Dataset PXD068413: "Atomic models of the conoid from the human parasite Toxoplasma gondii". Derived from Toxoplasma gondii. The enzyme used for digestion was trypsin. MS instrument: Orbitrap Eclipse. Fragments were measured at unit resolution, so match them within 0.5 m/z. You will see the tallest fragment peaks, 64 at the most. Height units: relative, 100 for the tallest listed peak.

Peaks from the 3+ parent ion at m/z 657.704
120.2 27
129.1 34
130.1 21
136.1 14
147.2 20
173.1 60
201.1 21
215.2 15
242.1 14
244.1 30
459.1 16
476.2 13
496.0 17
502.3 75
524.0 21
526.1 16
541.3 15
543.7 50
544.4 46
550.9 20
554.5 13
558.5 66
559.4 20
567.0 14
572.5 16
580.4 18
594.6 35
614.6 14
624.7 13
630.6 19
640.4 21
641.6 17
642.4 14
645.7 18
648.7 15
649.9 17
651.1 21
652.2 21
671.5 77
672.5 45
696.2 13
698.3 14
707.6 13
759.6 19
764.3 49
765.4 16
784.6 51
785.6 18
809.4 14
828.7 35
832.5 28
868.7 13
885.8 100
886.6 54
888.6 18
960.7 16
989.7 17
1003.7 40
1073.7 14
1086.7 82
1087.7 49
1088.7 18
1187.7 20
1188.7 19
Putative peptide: KSTAAVILTPTENHFTLK [0.99]
Modifications: none | Formula: C89H147N23O27 | Monoisotopic mass: 1970.0837 Da | Intensity explained: 43% | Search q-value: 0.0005 | Precursor neutral mass: 1970.090 Da | Order not shown by the fragments: K1-V6, N13-L17
Peaks accounted for: 120.2 = imm. F | 147.2 = y1 | 543.7 = y9++ | 558.5 = b6 | 559.4 = b6 13C | 594.6 = y10++ | 651.1 = y11++ | 671.5 = b7 | 707.6 = y12++ | 759.6 = y6 | 784.6 = b8 | 785.6 = b8 13C | 885.8 = b9 | 886.6 = b9 13C | 888.6 = y7 | 989.7 = y8 | 1086.7 = y9 | 1087.7 = y9 13C | 1187.7 = y10